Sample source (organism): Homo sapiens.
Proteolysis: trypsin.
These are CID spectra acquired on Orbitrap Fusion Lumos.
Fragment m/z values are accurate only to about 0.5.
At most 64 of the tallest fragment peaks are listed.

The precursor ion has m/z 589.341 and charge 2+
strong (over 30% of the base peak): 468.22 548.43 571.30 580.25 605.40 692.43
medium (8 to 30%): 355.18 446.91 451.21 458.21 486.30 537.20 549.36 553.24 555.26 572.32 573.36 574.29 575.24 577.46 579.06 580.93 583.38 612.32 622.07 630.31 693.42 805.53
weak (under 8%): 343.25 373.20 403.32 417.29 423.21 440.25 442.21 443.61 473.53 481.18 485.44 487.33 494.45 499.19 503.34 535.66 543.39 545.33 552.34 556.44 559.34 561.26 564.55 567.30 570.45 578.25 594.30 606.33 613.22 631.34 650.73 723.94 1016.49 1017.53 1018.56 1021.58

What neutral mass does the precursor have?
Result 1176.667 Da; calc: (m/z − 1.00728) × 2.

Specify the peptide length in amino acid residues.
9 residues long.

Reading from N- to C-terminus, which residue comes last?
It is lysine (K).

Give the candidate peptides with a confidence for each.
GDISISGPK[TMTpro], 99%

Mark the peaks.
692.43: y4
548.43: y2
580.25: precursor-H2O 2+
605.40: y3
468.22: b5-H2O
573.36: b6
486.30: b5
612.32: b7-H2O
630.31: b7
555.26: b6-H2O
446.91: y6 2+
355.18: b4-H2O
693.42: y4 isotope
451.21: y1
805.53: y5
549.36: y2 isotope
545.33: a6
556.44: b6-H2O isotope
503.34: y7 2+
487.33: b5 isotope
631.34: b7 isotope
403.32: y5 2+
606.33: y3 isotope
373.20: b4
613.22: b7-H2O isotope

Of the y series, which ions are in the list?
y1, y2, y3, y4, y5, y6 and y7.